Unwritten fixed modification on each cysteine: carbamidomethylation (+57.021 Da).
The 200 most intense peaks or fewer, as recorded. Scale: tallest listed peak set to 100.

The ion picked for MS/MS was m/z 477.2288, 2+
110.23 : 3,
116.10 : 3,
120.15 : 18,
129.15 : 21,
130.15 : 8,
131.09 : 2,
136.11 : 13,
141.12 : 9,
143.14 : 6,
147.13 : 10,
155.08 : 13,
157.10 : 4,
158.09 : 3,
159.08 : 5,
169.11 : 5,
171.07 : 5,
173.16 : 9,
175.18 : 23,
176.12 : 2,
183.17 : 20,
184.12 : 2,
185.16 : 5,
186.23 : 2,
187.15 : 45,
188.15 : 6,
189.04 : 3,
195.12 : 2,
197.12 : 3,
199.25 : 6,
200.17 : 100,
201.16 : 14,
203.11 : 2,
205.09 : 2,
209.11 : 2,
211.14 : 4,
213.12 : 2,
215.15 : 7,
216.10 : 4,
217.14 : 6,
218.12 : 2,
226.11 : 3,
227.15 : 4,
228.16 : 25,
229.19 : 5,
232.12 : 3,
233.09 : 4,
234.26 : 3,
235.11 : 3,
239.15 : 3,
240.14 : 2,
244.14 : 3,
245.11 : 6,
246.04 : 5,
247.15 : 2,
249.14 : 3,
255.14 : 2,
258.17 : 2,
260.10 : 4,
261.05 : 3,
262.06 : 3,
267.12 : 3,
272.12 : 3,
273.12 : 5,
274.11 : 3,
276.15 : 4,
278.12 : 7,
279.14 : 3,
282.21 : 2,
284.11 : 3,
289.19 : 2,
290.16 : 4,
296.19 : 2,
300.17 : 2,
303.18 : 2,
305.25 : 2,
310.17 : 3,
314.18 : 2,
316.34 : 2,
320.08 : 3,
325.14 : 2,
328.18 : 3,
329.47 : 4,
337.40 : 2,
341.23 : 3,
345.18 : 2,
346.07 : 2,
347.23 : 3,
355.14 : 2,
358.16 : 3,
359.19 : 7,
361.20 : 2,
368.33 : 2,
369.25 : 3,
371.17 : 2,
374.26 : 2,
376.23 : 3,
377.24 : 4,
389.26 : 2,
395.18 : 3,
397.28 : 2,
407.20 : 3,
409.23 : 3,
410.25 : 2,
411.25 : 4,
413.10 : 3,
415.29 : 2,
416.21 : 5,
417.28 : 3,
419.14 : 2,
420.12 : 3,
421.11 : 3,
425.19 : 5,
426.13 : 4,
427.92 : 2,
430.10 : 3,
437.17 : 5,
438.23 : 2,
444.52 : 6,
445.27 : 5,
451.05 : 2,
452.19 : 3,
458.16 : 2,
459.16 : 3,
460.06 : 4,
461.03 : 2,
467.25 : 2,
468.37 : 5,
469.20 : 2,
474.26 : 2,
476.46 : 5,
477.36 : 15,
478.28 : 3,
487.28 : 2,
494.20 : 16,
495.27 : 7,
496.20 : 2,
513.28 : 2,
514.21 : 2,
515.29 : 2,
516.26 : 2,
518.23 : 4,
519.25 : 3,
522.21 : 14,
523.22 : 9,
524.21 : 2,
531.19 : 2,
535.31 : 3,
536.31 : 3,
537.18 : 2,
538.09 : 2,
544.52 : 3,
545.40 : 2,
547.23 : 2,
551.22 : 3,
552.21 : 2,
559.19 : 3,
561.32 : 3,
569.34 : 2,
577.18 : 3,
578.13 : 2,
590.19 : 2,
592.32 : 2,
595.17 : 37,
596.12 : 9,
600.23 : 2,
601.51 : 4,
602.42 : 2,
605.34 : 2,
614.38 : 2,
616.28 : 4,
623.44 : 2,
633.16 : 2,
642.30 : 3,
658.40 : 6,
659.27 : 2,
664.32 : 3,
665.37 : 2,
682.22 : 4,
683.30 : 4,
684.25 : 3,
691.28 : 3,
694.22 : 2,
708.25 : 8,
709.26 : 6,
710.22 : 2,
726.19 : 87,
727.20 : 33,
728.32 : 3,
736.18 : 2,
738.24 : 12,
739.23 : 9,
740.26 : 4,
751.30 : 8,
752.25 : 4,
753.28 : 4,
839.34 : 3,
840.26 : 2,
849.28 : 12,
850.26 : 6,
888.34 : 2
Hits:
#1 NIMTGFDR (99%)
Mods: none
Chemical formula: C40H64N12O13S
Monoisotopic mass: 952.4437 Da
Backbone bonds with an ion: 6 of 7
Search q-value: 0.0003
Protein match: LD11307p (Dmel\CG8545, A1Z909)
Residues: 500-507
Precursor neutral mass: 952.443 Da
Peak identities:
imm(F): 120.15
y1: 175.18
a2: 200.17
b2: 228.16
y2: 290.16
b3: 359.19
y3: 437.17
y4: 494.20
y5: 595.17
y5 13C: 596.12
b6: 664.32
y6: 726.19
y6 13C: 727.20

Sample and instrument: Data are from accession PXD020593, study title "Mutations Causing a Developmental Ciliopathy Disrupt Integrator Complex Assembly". Organisms in this study: Drosophila melanogaster and Homo sapiens. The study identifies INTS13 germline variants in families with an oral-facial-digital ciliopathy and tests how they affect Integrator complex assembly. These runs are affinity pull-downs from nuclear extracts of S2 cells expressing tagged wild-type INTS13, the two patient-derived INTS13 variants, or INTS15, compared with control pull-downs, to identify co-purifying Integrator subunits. The protein sample was treated with trypsin for digestion. The instrument was Orbitrap Fusion. Fragments were measured at unit resolution, so match them within 0.5 m/z.